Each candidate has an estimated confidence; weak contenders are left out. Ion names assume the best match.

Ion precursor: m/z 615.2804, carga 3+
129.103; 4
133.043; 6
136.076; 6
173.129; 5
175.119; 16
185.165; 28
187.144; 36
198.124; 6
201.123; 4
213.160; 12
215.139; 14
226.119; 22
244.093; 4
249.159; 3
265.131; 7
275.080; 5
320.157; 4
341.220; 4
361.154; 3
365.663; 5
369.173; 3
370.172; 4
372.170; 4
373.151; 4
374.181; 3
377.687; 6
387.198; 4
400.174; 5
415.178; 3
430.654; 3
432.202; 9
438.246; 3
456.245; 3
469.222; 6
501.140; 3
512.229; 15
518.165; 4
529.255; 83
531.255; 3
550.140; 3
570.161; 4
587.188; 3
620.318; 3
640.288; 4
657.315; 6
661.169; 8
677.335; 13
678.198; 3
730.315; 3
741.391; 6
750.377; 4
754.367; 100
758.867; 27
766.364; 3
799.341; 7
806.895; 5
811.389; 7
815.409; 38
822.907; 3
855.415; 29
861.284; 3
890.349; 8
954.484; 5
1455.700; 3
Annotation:
- 175.119: y(1)
- 432.202: y(3)
- 529.255: y(4)
- 265.131: y(4)++
- 657.315: y(5)
- 754.367: y(6)
- 377.687: y(6)++
- 855.415: y(7)
- 954.484: y(8)
- 213.160: b(2)
- 341.220: b(3)
- 456.245: b(4)
- 730.315: b(6)
- 890.349: b(7)
- 415.178: y(3)-NH3
- 512.229: y(4)-NH3
- 640.288: y(5)-NH3
- 369.173: y(6)-NH3++
- 185.165: a(2)
- 173.129: VT-CO internal
- 198.124: PQ-CO internal
- 201.123: VT internal
- 226.119: PQ internal
- 244.093: QD internal
- 275.080: C(cam)N internal
- 361.154: C(cam)VT internal
- 518.165: QDC(cam)N internal
- 550.140: DC(cam)NC(cam) internal
- 133.043: immonium C(cam)
Leading candidate: VIQDC(cam)NC(cam)VTPQPPC(cam)R 99%
Molecular formula: C74H122N24O25S3 | Calculated monoisotopic mass: 1842.8175 Da | Matched intensity: 62% | Residues whose order the peaks leave open: V1-I2, C5-N6, P13-C14

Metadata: Organism(s): Ursus arctos arctos. Proteins were digested with trypsin. Instrument = Q Exactive HF; fragmentation = HCD.